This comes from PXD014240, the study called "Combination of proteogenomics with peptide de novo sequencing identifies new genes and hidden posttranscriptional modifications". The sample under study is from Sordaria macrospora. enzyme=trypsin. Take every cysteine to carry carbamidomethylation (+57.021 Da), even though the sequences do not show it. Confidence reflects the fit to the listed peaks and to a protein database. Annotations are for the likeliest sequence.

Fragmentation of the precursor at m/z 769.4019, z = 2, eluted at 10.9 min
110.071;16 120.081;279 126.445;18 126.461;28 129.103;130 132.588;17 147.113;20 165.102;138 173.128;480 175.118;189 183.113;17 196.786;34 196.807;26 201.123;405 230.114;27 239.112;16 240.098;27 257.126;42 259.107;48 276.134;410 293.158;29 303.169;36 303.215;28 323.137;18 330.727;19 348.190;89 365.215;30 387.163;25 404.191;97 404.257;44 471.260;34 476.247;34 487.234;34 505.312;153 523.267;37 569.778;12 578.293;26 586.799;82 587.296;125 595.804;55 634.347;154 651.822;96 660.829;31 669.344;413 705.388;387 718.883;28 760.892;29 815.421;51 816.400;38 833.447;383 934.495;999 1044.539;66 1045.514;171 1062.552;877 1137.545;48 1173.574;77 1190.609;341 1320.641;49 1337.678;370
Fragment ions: 175.12: y1, 303.22: y2, 404.26: y3, 505.31: y4, 634.35: y5, 705.39: y6, 833.45: y7, 934.50: y8, 1062.55: y9, 1190.61: y10, 595.80: y10++, 1337.68: y11, 669.34: y11++, 718.88: y12++, 201.12: b2, 348.19: b3, 476.25: b4, 1044.54: y9-H2O, 523.27: y9-NH3++, 1173.57: y10-NH3, 586.80: y10-H2O++, 587.30: y10-NH3++, 1320.64: y11-NH3, 660.83: y11-NH3++, 183.11: b2-H2O, 173.13: a2, 760.89: p-NH3++, 230.11: int(QT), 257.13: int(QQ), 276.13: int(FQ), 404.19: int(FQQ), 120.08: immonium F
Peptide: TVFQQTQAETTKR
Posterior probability: 99%
PTMs: none | Theoretical neutral mass: 1536.7896 Da | Mass error: -0.2 ppm | Bond coverage: 12 of 12 | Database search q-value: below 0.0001 | Source protein: Pre-mRNA-processing factor 39 (SMACR_04574, A0A8S9A5R6) | Species: Sordaria macrospora | Residues the ladder does not order: none